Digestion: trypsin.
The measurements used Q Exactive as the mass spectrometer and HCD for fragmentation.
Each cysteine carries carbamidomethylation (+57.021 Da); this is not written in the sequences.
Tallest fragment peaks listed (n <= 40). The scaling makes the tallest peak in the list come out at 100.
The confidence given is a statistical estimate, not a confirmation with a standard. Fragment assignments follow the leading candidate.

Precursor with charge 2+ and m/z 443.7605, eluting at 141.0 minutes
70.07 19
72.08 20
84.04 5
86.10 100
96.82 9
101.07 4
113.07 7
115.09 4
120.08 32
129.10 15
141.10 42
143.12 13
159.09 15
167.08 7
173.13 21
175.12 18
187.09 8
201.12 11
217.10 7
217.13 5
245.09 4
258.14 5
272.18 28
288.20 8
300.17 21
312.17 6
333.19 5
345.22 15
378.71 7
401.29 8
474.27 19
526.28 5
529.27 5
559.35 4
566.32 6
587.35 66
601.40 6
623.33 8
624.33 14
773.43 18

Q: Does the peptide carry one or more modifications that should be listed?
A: Negative.

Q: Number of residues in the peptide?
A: A total of 7 residues.

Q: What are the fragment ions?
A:
175.12	y1
288.20	y2
345.22	y3
474.27	y4
587.35	y5
773.43	y6
300.17	b2
378.71	y6-NH3++
272.18	a2
84.04	immonium E-H2O
86.10	immonium L/I
159.09	immonium W

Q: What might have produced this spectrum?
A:
* IWIEGLR	99%

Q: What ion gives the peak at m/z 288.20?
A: The peak at m/z 288.20 belongs to y2, i.e. the last 2 residues (LR), charge 1+.

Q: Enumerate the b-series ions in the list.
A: b2.